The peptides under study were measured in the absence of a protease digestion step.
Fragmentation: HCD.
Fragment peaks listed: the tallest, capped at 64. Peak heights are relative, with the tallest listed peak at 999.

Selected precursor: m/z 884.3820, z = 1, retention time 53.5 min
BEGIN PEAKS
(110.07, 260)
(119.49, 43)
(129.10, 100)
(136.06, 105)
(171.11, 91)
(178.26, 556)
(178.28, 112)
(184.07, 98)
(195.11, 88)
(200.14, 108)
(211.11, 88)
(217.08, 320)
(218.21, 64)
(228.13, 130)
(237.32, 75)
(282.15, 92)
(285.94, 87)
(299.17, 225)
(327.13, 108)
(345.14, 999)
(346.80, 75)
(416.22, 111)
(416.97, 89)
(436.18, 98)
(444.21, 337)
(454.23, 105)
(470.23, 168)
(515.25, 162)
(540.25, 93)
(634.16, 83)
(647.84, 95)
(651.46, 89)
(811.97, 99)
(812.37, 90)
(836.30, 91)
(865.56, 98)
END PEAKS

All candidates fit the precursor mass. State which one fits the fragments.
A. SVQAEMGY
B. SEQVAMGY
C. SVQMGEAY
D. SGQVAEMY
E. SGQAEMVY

Answer B: SEQVAMGY. For the b and y ions, the match counts are 1 for A, 5 for B, 0 for C, 0 for D and 0 for E.

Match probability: 0.95
Fragment annotation: 345.14 [b_3]; 444.21 [b_4]; 217.08 [b_2]; 299.17 [QVA internal]; 515.25 [b_5]; 540.25 [y_5]